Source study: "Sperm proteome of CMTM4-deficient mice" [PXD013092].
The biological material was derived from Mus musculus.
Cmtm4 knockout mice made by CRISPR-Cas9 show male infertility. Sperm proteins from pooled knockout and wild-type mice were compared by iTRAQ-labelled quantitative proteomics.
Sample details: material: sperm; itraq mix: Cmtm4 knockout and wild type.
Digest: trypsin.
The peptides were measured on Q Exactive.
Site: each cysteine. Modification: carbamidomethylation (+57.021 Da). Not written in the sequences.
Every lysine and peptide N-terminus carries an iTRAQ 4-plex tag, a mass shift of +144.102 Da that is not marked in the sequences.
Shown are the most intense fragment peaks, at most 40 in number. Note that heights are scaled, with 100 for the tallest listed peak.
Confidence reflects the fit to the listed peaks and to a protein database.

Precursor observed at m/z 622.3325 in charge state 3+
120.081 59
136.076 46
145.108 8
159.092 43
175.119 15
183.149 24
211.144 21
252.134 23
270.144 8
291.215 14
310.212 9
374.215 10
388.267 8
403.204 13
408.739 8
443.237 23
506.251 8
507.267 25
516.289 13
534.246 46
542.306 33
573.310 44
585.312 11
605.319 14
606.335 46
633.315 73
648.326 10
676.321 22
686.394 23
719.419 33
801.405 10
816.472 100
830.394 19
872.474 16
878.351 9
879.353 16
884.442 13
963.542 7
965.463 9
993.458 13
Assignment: TQCVPATFPLVFNAR (0.99)
Elemental formula: C82[13C]3H133N22[15N]O22S
Calculated monoisotopic mass: 1863.9787 Da
Precursor mass error: -1.6 ppm
Bond coverage: 10 of 14
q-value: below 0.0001
Protein match: Spermatogenesis-associated protein 6 (Spata6, Q3U6K5)
Location: 44-58
Organism: Mus musculus
Assignments:
120.081 59 immonium F
136.076 46 none
145.108 8 whole tag
159.092 43 none
175.119 15 y1
183.149 24 int. PL-CO
211.144 21 int. PL
252.134 23 int. PAT-H2O
270.144 8 int. PAT
291.215 14 none
310.212 9 int. PLV
374.215 10 b2
388.267 8 none
403.204 13 none
408.739 8 y7++
443.237 23 none
506.251 8 a3
507.267 25 y4
516.289 13 none
534.246 46 b3
542.306 33 none
573.310 44 none
585.312 11 none
605.319 14 a4
606.335 46 y5
633.315 73 b4
648.326 10 none
676.321 22 none
686.394 23 none
719.419 33 y6
801.405 10 b6
816.472 100 y7
830.394 19 none
872.474 16 none
878.351 9 none
879.353 16 none
884.442 13 b7-H2O
963.542 7 y8
965.463 9 none
993.458 13 none